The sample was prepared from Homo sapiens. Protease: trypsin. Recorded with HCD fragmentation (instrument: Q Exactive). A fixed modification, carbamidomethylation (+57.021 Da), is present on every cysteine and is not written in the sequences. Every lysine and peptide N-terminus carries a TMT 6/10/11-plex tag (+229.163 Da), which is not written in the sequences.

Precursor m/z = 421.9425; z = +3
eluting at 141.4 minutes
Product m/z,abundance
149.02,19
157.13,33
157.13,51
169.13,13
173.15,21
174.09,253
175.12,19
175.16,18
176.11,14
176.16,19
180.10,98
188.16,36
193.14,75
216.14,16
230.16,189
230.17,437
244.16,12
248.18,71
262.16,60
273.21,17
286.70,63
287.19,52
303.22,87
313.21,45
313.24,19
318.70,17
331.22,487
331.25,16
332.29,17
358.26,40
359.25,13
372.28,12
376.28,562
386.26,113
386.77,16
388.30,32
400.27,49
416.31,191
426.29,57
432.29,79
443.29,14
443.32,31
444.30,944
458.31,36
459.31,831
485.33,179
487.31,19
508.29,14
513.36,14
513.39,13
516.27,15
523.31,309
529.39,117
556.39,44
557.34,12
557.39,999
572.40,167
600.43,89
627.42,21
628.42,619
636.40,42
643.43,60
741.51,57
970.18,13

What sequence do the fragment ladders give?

The precursor's neutral mass is 1262.806 Da, given m/z 421.9425 and charge 3+.

The y-ion series, read from the C-terminus, with a start of 19.018 (water plus a proton):
y1 376.28: +357.26 = K(+229.16)
y2 523.31: +147.03 = M(+15.99)
y3 636.40: +113.09 = L/I
MH+ - last y ion: 627.41 = residues not identified by this step

b series | from N-terminus | start H+ (1.007):
b1 331.22: +330.21 = T with the terminal +229.16
b2 444.30: +113.08 = L/I
b3 557.39: +113.09 = L/I
b4 628.42: +71.03 = A
b5 741.51: +113.09 = L/I
Going from the last b ion to the whole peptide (MH+ minus water): 504.29 = possibly K(+229.16) + M(+15.99) (order not shown)

Match = TILALM(+15.99)K, mass (calc.) = 1262.804 Da. Note that the steps do not separate L from I.

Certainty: very high, 99%
Fragment ions: 230.16 is y2-CH4SO++, 230.17 is tag ion, 262.16 is y2++, 286.70 is y3-CH4SO++, 303.22 is a1, 318.70 is y3++, 331.22 is b1, 358.26 is y1-H2O, 359.25 is y1-NH3, 376.28 is y1, 416.31 is a2, 426.29 is b2-H2O, 444.30 is b2, 459.31 is y2-CH4SO, 523.31 is y2, 529.39 is a3, 557.39 is b3, 572.40 is y3-CH4SO, 600.43 is a4, 628.42 is b4, 636.40 is y3, 643.43 is y4-CH4SO, 741.51 is b5